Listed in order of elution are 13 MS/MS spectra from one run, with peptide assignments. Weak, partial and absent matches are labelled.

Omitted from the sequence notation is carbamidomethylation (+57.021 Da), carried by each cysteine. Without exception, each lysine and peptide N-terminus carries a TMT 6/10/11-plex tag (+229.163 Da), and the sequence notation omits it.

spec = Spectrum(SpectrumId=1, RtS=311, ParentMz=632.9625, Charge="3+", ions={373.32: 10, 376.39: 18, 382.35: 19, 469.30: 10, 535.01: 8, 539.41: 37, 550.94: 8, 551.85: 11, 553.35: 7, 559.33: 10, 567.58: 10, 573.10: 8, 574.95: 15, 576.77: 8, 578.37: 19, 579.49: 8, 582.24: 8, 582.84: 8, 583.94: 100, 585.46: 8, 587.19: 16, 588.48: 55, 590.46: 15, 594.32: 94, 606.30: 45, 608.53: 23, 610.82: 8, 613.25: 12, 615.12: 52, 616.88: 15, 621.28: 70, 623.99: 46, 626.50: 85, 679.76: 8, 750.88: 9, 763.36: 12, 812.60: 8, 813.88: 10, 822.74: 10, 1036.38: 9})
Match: SSSSS[+79.9663]SQSSHSYK, probability 25% / SSSSSS[+79.9663]QSSHSYK, probability 20% / S[+79.9663]SSSSSQSSHSYK, probability 15% / SSSSSSQS[+79.9663]SHSYK, probability 10%
Same sequence; the site is what is uncertain.
Neutral mass: 1895.866 Da
Matched peaks for the leading candidate: y1 at 376.39 | y4(2+) at 382.35 | y6(2+) at 469.30 | y2 at 539.41 | y8(2+) at 576.77 | b4 at 578.37 | b4 13C at 579.49 | b10-H3PO4(2+) at 587.19 | y3 at 626.50 | b11(2+) at 679.76 | y4 at 763.36

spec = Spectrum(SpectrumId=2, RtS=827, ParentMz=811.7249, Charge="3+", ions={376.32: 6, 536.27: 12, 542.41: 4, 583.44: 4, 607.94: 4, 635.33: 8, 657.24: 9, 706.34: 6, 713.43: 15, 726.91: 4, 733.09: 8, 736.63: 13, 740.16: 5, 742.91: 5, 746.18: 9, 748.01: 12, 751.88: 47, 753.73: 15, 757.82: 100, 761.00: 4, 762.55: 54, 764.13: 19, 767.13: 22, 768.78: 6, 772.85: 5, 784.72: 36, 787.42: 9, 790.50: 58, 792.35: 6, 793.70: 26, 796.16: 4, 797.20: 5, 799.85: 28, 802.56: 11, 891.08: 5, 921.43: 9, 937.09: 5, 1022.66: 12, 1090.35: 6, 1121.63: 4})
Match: NPRES[+79.9663]TGNM[+15.9949]VTGQTVCK, probability 55% / NPREST[+79.9663]GNM[+15.9949]VTGQTVCK, probability 45%
Same sequence; the site is what is uncertain.
Neutral mass: 2432.153 Da
Matched peaks for the leading candidate: y1 at 376.32 | y2 at 536.27 | b8(2+) at 583.44 | b9-H3PO4(2+) at 607.94 | y3 at 635.33 | b10-H3PO4(2+) or b9(2+) at 657.24 | b10(2+) at 706.34 | y4 or b12-H3PO4(2+) at 736.63 | b11-H2O(2+) at 748.01 | b14-H2O(2+) at 891.08 | y6 at 921.43 | y7 at 1022.66 | y8 at 1121.63

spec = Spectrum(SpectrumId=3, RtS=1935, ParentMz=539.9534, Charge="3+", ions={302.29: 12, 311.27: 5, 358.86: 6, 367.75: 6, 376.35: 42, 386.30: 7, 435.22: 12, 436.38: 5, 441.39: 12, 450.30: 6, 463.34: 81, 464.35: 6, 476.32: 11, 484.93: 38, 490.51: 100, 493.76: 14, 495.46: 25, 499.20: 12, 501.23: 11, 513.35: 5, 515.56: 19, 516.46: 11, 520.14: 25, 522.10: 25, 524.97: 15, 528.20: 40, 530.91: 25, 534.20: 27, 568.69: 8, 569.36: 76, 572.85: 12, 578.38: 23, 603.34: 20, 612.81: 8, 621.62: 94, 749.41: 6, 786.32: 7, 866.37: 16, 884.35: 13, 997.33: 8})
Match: TIS[+79.9663]DGTISASK, probability 75% / T[+79.9663]ISDGTISASK, probability 20%
Same sequence; the site is what is uncertain.
Neutral mass: 1616.838 Da
Matched peaks for the leading candidate: y4(2+) at 311.27 | y5-H2O(2+) at 358.86 | y5(2+) at 367.75 | y1 at 376.35 | b7-H3PO4(2+) at 450.30 | y2 at 463.34 | y2 13C at 464.35 | b7-H2O(2+) at 490.51 | b8-H3PO4(2+) at 493.76 | y8-H2O(2+) at 495.46 | b7(2+) at 499.20 | b3-H3PO4 at 513.35 | b9-H2O(2+) at 569.36 | b10-H3PO4(2+) at 572.85 | b9(2+) at 578.38 | y4-H2O at 603.34 | b10-H2O(2+) at 612.81 | y4 or b10(2+) at 621.62 | b6-H3PO4 at 786.32 | b6-H2O at 866.37 | b6 at 884.35 | b7 at 997.33

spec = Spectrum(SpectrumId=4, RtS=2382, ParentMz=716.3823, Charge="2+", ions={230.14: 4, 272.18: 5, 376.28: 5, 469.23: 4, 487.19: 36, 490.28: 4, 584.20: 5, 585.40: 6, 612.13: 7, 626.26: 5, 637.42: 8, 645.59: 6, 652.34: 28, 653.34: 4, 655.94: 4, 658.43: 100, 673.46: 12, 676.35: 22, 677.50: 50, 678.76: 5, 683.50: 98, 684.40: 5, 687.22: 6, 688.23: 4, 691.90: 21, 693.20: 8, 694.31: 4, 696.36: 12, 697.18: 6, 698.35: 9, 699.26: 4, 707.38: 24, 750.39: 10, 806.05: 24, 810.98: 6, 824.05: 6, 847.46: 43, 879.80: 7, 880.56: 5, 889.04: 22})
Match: TSS[+79.9663]PLFNK, probability 65% / TS[+79.9663]SPLFNK, probability 20% / T[+79.9663]SSPLFNK, probability 10%
Same sequence; the site is what is uncertain.
Neutral mass: 1430.750 Da
Matched peaks for the leading candidate: y1 at 376.28 | b3-H3PO4 at 487.19 | y2 at 490.28 | b4-H3PO4 at 584.20 | b3 at 585.40 | y3 at 637.42 | parent-H2O(2+) at 707.38 | y4 at 750.39 | y5 at 847.46

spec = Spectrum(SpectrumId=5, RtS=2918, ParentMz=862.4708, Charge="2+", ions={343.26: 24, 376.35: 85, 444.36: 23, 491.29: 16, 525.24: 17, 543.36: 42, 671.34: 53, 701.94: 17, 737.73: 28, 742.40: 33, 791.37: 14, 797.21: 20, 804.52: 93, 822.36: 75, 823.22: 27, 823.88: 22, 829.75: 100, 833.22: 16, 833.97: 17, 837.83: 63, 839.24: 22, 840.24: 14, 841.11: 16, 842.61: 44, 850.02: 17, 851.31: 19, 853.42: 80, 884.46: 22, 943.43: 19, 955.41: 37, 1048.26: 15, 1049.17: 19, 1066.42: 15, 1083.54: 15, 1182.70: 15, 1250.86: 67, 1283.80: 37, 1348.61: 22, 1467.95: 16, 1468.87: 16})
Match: ITVQAS[+79.9663]PNLDK, probability 99%
Chemical formula: C67[13C]8H129N16[15N]2O25P | Backbone bonds with an ion: 7 of 10 | Neutral mass: 1722.927 Da | Stretches of unproven order: S6-L9
Matched peaks: b1 at 343.26 | y1 at 376.35 | b2 at 444.36 | y2 at 491.29 | b3-H2O at 525.24 | b3 at 543.36 | b4 at 671.34 | b5 at 742.40 | parent-H2O(2+) at 853.42 | y6-H3PO4 at 884.46 | y7-H3PO4 at 955.41 | y8-H3PO4 at 1083.54 | y9-H3PO4 at 1182.70 | b10-H3PO4 at 1250.86 | y10-H3PO4 at 1283.80 | b10 at 1348.61

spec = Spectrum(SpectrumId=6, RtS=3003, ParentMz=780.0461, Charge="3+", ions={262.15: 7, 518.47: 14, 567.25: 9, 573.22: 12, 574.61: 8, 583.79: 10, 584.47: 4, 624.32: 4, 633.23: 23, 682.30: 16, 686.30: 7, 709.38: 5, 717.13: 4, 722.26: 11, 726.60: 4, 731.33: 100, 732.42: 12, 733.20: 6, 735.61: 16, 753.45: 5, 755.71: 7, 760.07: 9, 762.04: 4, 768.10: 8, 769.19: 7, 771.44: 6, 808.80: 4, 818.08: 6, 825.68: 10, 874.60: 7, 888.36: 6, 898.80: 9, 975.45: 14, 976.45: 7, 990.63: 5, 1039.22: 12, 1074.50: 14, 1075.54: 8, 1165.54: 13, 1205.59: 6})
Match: STST[+79.9663]PNVHMVSTTLPVDSR, probability 45% / STS[+79.9663]TPNVHMVSTTLPVDSR, probability 20% / S[+79.9663]TSTPNVHMVSTTLPVDSR, probability 15% / ST[+79.9663]STPNVHMVSTTLPVDSR, probability 5%
Same sequence; the site is what is uncertain.
Neutral mass: 2337.116 Da
Matched peaks for the leading candidate: y2 at 262.15 | b8-H3PO4(2+) at 518.47 | b8(2+) at 567.25 | y5 at 573.22 | b9-H3PO4(2+) at 583.79 | b10-H3PO4(2+) or b9(2+) at 633.23 | b10(2+) at 682.30 | y8 at 888.36 | y9 at 975.45 | y9 13C at 976.45 | b17(2+) at 1039.22 | y10 at 1074.50 | y10 13C at 1075.54 | y11 at 1205.59

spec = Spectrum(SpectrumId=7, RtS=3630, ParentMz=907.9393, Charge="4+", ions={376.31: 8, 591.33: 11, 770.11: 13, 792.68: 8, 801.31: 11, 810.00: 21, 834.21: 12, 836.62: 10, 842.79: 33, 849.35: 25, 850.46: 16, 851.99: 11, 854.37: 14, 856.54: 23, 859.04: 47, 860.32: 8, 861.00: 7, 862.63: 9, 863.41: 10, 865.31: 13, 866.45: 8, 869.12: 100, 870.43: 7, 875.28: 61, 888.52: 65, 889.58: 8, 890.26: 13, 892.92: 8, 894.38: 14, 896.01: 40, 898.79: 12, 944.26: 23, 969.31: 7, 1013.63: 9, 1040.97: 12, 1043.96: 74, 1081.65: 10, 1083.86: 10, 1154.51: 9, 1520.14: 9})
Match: ELGTGEQPLS[+79.9663]PTTATSPYGGGHALAGQTS[+79.9663]PK, probability 45% / ELGTGEQPLSPTTATS[+79.9663]PYGGGHALAGQTS[+79.9663]PK, probability 20% / ELGTGEQPLS[+79.9663]PTTATSPYGGGHALAGQT[+79.9663]SPK, probability 5%
Same sequence; the site is what is uncertain.
Neutral mass: 3627.728 Da
Matched peaks for the leading candidate: y1 at 376.31 | y9(2+) at 591.33 | y21(3+) at 770.11 | y23(3+) or y24-H3PO4(3+) at 863.41 | y5 at 869.12 | y16-H3PO4(2+) at 870.43 | y15(2+) at 875.28 | y24(3+) at 896.01 | b7 at 944.26 | y17(2+) at 969.31 | a8 at 1013.63 | b9 or y21(2+) at 1154.51

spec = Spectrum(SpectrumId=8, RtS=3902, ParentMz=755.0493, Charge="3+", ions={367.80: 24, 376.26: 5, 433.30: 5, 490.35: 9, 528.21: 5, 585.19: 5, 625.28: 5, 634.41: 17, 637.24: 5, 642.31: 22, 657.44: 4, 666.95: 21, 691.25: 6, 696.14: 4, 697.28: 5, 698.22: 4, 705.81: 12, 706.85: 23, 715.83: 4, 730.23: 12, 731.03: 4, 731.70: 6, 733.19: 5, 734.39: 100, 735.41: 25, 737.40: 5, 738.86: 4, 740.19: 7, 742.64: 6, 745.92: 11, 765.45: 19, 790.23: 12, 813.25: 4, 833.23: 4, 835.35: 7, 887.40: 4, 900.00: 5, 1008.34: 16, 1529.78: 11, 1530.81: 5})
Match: TES[+79.9663]LPSSQQYVPFGGK, probability 50% / T[+79.9663]ESLPSSQQYVPFGGK, probability 20% / TESLPS[+79.9663]SQQYVPFGGK, probability 10% / TESLPSS[+79.9663]QQYVPFGGK, probability 10%
Same sequence; the site is what is uncertain.
Neutral mass: 2262.126 Da
Matched peaks for the leading candidate: y5(2+) at 367.80 | y1 at 376.26 | y2 at 433.30 | y3 at 490.35 | b9-H3PO4(2+) at 585.19 | b9-H2O(2+) at 625.28 | b9(2+) at 634.41 | b4-H3PO4 at 642.31 | b10-H3PO4(2+) at 666.95 | b10-H2O(2+) at 706.85 | b10(2+) at 715.83 | y5 at 734.39 | y5 13C at 735.41 | b13(2+) at 887.40 | b11 at 1529.78 | b11 13C at 1530.81

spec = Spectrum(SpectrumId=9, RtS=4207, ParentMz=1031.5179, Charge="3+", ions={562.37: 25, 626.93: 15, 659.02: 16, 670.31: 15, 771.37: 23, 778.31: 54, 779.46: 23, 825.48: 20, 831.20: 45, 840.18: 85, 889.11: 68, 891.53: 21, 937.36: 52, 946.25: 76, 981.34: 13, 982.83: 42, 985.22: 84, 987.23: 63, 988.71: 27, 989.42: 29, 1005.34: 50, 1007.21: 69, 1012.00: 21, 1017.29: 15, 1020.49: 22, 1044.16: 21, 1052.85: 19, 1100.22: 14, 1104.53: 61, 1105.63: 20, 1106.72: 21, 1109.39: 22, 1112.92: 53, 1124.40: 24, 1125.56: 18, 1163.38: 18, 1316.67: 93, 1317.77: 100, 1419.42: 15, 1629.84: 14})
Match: RQSST[+79.9663]PSAPELGQQPDVNISEWK, probability 45% / RQS[+79.9663]STPSAPELGQQPDVNISEWK, probability 20% / RQSS[+79.9663]TPSAPELGQQPDVNISEWK, probability 20% / RQSSTPS[+79.9663]APELGQQPDVNISEWK, probability 10%
Same sequence; the site is what is uncertain.
Neutral mass: 3091.532 Da
Matched peaks for the leading candidate: b9-H3PO4(2+) or y2 at 562.37 | b10-H3PO4(2+) at 626.93 | y9(2+) at 659.02 | b4-H2O at 670.31 | b5-H3PO4 at 771.37 | y4 at 778.31 | y4 13C at 779.46 | b14-H3PO4(2+) at 840.18 | b14(2+) at 889.11 | y5 at 891.53 | b15(2+) at 937.36 | b16-H3PO4(2+) at 946.25 | y15(2+) at 985.22 | y6 at 1005.34 | y16-NH3(2+) or y16-H2O(2+) at 1012.00 | y16(2+) at 1020.49 | b18-H3PO4(2+) at 1052.85 | y7 at 1104.53 | y7 13C at 1105.63 | b19-H3PO4(2+) at 1109.39 | y18(2+) at 1112.92 | b8 at 1124.40 | b8 13C at 1125.56 | y9 at 1316.67 | y12 at 1629.84

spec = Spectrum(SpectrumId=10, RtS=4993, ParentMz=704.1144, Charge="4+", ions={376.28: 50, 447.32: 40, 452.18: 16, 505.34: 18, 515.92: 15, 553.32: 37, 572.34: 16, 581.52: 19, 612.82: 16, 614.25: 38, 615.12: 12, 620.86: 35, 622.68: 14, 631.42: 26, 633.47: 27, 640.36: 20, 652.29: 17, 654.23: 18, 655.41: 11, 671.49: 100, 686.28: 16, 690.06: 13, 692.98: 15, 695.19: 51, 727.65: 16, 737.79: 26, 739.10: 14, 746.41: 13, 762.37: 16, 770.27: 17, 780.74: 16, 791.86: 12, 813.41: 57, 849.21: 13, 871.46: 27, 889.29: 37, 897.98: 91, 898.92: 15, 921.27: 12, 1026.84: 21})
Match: LPISDS[+79.9663]PPDTQEIHVIEQEK, probability 95%
Chemical formula: C115[13C]8H200N27[15N]2O43P | Backbone bonds with an ion: 8 of 19 | Neutral mass: 2812.428 Da | Stretches of unproven order: L1-I3, D5-P7, P8-E12, I13-I16
Matched peaks: y1 at 376.28 | y2 at 505.34 | b3 at 553.32 | y8(2+) at 612.82 | y3 at 633.47 | b4 at 640.36 | b12-H3PO4(2+) at 746.41 | y4 at 762.37 | b14-H3PO4(2+) at 871.46 | y13(2+) at 897.98 | b16(2+) at 1026.84

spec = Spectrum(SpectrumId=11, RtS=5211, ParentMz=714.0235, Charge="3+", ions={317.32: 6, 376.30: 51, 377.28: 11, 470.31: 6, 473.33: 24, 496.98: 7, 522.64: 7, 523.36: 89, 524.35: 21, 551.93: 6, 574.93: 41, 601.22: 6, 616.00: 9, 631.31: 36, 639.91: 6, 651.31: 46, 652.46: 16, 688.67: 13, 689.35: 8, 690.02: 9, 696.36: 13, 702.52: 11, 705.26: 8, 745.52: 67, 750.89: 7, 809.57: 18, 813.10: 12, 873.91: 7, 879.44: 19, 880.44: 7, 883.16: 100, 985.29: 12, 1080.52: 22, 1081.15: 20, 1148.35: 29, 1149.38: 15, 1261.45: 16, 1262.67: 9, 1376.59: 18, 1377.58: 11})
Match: LSS[+79.9663]TDDGYIDLQFK, probability 40% / LS[+79.9663]STDDGYIDLQFK, probability 40% / LSST[+79.9663]DDGYIDLQFK, probability 15%
Same sequence; the site is what is uncertain.
Neutral mass: 2139.049 Da
Matched peaks for the leading candidate: y1 at 376.30 | y1 13C at 377.28 | y6(2+) at 496.98 | y2 at 523.36 | y2 13C at 524.35 | b8(2+) at 574.93 | b9(2+) at 631.31 | b10-H3PO4(2+) at 639.91 | y3 at 651.31 | y3 13C at 652.46 | b10(2+) at 688.67 | b11-H3PO4(2+) at 696.36 | b11(2+) at 745.52 | b12(2+) at 809.57 | b13-H2O(2+) at 873.91 | y5 at 879.44 | y5 13C at 880.44 | b13(2+) at 883.16 | b7 at 985.29 | b8 at 1148.35 | b8 13C at 1149.38 | b9 at 1261.45 | b10 at 1376.59 | b10 13C at 1377.58

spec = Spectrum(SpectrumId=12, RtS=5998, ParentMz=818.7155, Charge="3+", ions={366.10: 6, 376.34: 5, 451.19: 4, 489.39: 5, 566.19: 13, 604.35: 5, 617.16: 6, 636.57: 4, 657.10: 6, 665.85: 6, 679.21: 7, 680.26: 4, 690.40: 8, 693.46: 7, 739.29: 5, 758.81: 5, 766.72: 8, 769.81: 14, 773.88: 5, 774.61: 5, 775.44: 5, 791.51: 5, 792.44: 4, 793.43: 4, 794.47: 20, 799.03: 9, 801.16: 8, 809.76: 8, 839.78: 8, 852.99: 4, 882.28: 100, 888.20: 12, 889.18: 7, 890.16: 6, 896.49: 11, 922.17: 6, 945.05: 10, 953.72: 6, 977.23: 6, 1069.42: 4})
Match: SNIS[+79.9663]PNFNFM[+15.9949]GQLLDFER, probability 80% / S[+79.9663]NISPNFNFM[+15.9949]GQLLDFER, probability 5%
Same sequence; the site is what is uncertain.
Neutral mass: 2453.125 Da
Matched peaks for the leading candidate: y3 at 451.19 | y4 at 566.19 | b9(2+) at 665.85 | y5 at 679.21 | b10-H3PO4(2+) at 690.40 | y11(2+) at 693.46 | b10(2+) at 739.29 | y12(2+) at 766.72 | b13-H3PO4(2+) at 839.78 | b13(2+) at 888.20 | b6 at 922.17 | b14(2+) at 945.05 | y8 at 977.23

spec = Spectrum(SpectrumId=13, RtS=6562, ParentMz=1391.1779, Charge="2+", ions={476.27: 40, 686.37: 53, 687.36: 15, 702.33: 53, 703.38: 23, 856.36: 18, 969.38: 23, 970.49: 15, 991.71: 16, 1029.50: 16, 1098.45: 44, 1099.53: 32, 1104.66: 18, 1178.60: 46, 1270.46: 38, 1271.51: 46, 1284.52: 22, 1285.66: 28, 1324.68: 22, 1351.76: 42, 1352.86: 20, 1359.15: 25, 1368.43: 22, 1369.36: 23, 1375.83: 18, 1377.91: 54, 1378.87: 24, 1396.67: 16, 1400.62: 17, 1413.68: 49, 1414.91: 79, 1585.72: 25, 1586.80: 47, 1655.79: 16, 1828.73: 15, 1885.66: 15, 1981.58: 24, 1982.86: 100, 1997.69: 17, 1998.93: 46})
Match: VFPEPTES[+79.9663]GDEGEELGLPLLSTR, probability 75% / VFPEPT[+79.9663]ESGDEGEELGLPLLSTR, probability 20%
Same sequence; the site is what is uncertain.
Neutral mass: 2780.341 Da
Matched peaks for the leading candidate: y4 or b2 at 476.27 | y6 at 686.37 | y6 13C at 687.36 | b4 at 702.33 | b4 13C at 703.38 | y8 at 856.36 | y9 at 969.38 | y9 13C at 970.49 | y19-H3PO4(2+) or y18(2+) at 991.71 | b7 at 1029.50 | y10 or b8-H3PO4 at 1098.45 | b10-H3PO4 at 1270.46 | y12 at 1284.52 | b10 at 1368.43 | b10 13C at 1369.36 | y13-NH3 at 1396.67 | y13 at 1413.68 | y15 or b13-H3PO4 at 1585.72 | y18 at 1982.86 | b17-H3PO4 at 1997.69

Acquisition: The sample under study is from Homo sapiens. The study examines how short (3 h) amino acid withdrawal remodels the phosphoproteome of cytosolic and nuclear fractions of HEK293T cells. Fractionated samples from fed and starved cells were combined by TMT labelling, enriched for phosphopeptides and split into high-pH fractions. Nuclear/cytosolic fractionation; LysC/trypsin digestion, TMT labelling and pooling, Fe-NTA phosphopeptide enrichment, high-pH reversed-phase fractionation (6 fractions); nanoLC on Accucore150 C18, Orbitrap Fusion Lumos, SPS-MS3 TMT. Sample details: strain: HEK293T; material: cells; extract: phosphopeptide enrichment (Fe-NTA); fraction: 6. The digesting enzyme was trypsin. The instrument in this experiment was Orbitrap Fusion Lumos; ions were fragmented by CID. Expect fragment mass errors of up to 0.5 m/z.